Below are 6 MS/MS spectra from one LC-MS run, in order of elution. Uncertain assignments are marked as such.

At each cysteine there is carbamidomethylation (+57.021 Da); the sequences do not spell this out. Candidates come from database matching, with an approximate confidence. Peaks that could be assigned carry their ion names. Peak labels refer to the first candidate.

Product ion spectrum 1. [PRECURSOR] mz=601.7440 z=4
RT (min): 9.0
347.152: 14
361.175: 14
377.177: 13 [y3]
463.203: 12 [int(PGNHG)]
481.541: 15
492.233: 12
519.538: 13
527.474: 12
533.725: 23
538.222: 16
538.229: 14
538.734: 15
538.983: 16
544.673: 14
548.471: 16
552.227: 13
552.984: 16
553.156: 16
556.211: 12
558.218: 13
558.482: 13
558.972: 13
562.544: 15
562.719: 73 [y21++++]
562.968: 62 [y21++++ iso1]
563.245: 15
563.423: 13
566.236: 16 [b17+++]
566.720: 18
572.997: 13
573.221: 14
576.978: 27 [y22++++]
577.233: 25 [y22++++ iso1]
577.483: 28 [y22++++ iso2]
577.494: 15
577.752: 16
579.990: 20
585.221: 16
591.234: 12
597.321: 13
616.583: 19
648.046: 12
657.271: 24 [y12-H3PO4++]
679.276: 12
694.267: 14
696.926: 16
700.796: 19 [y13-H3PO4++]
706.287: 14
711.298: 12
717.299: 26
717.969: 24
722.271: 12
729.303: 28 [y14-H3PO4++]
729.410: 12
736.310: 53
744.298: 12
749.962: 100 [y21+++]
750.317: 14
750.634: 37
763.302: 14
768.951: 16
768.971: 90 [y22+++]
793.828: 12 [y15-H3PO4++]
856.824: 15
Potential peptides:
1) VGPGNHGTEGSGGERHS[+79.9663]DTDSDR	0.35
2) VGPGNHGTEGSGGERHSDT[+79.9663]DSDR	0.35
3) VGPGNHGTEGS[+79.9663]GGERHSDTDSDR	0.15
Source protein: Translocation protein SEC62 (SEC62, Q99442)
Position in protein: 325-347

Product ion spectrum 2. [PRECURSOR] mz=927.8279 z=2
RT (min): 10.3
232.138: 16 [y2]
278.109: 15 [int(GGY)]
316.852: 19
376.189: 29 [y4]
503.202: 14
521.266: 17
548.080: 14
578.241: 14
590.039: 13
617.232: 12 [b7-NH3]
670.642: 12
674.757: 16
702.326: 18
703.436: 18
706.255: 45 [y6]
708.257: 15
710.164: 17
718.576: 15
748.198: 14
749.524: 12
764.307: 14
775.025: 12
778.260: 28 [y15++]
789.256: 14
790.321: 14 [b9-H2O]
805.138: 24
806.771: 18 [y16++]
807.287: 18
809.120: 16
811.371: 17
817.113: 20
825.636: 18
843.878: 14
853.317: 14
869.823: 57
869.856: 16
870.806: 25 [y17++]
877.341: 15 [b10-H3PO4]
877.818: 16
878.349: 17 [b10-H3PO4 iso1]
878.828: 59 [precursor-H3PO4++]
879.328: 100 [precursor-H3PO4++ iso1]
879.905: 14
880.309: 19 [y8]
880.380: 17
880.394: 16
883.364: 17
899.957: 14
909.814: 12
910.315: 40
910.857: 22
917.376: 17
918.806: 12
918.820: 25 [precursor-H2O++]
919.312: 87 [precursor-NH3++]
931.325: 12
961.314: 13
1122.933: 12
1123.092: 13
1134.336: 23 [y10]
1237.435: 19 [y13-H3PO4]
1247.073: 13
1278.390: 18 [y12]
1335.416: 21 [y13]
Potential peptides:
1) NQGGYGGSSS[+79.9663]SSSY[+79.9663]GSGR	0.45
2) NQGGYGGSS[+79.9663]SSSSY[+79.9663]GSGR	0.25
3) NQGGYGGSSSSS[+79.9663]SY[+79.9663]GSGR	0.05

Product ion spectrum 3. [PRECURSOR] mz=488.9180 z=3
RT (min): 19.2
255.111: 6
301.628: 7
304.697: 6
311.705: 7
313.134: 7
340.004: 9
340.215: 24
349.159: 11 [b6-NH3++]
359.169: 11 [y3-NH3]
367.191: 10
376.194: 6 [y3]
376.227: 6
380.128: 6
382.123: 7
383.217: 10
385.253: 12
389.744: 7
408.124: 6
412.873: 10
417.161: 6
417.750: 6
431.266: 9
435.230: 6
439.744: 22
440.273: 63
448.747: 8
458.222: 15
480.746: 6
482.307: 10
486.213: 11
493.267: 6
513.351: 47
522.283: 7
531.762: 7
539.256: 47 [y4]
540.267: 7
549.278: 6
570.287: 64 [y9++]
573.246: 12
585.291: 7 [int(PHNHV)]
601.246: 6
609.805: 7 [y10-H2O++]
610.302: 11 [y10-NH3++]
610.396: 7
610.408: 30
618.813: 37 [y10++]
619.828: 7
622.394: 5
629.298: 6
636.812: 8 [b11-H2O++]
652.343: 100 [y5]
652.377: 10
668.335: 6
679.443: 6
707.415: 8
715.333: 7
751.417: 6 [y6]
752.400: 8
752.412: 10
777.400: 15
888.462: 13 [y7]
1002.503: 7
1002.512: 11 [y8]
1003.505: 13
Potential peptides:
1) LDPHNHVLYSNR	0.99
Intensity explained: 39%
Source protein: Stress-induced-phosphoprotein 1 (STIP1, P31948)
Position in protein: 33-44

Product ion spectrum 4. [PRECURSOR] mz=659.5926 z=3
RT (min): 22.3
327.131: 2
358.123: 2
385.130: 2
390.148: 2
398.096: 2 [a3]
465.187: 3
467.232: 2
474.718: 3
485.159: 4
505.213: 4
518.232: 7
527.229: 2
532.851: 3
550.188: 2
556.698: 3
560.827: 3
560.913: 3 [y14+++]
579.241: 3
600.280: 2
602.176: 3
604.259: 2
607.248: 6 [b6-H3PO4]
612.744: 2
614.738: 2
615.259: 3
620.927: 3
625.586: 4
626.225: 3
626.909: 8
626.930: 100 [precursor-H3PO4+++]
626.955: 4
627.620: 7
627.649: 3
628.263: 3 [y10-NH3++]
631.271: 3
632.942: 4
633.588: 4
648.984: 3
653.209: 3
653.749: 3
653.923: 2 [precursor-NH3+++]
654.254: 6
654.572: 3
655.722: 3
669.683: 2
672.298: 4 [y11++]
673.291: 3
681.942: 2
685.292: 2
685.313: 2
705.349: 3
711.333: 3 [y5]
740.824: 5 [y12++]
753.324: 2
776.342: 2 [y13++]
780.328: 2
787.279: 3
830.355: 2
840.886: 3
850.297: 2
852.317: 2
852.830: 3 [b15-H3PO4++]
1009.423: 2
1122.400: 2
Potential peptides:
1) S[+79.9663]EEAHAEDSVMDHHFR	0.90
Intensity explained: 45%
Source protein: SERPINE1 mRNA-binding protein 1 (SERBP1, Q8NC51)
Position in protein: 330-345

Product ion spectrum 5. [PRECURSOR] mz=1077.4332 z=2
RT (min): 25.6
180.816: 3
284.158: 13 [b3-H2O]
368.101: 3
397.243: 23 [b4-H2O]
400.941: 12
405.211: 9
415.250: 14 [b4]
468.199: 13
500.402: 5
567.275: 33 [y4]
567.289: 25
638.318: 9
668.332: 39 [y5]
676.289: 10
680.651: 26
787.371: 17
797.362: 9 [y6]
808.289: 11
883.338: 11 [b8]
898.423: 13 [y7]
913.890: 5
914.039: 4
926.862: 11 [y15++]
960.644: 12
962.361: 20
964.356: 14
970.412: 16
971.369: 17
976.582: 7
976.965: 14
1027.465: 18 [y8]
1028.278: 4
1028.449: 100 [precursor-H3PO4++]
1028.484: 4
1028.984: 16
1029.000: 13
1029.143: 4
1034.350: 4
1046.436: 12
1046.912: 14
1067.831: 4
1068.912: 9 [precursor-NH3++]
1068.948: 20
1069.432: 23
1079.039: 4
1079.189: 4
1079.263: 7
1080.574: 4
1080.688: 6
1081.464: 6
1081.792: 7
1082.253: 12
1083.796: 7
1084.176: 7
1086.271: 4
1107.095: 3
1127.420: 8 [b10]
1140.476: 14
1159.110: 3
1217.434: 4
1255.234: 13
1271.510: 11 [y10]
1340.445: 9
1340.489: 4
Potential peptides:
1) LTSIGS[+79.9663]DEDEETETYQEK	0.75
2) LTS[+79.9663]IGSDEDEETETYQEK	0.10
Source protein: Solute carrier family 12 member 6 (SLC12A6, Q9UHW9)
Position in protein: 1027-1044

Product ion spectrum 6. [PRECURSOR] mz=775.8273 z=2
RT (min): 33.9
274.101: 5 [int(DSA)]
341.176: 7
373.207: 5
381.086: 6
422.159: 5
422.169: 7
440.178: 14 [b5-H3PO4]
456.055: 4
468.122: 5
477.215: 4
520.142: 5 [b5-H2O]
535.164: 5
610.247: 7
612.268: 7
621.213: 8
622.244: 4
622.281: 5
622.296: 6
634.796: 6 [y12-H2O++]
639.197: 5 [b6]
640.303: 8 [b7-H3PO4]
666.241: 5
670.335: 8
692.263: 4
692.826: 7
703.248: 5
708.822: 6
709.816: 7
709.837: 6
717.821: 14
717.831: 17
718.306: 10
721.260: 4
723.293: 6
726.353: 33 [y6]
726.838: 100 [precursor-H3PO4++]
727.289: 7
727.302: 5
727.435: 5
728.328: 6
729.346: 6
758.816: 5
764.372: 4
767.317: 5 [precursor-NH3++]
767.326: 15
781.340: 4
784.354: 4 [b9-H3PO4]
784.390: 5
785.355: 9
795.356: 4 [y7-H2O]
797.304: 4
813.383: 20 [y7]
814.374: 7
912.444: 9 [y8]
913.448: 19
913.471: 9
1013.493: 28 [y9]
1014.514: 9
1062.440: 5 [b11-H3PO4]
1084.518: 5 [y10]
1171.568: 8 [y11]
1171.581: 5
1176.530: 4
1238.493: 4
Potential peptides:
1) S[+79.9663]PDSATVSGYDIMK	0.95
Intensity explained: 46%
Source protein: Myosin phosphatase Rho-interacting protein (MPRIP, Q6WCQ1)
Position in protein: 977-990

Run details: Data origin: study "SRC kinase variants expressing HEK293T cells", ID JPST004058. Taxonomy: Homo sapiens. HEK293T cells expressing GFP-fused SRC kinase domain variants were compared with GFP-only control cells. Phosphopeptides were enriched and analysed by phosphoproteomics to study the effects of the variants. Conditions of this sample: strain: HEK293T; material: cell lysate; extract: TiO2 phosphopeptide enrichment. Enzymatic digestion was performed using trypsin.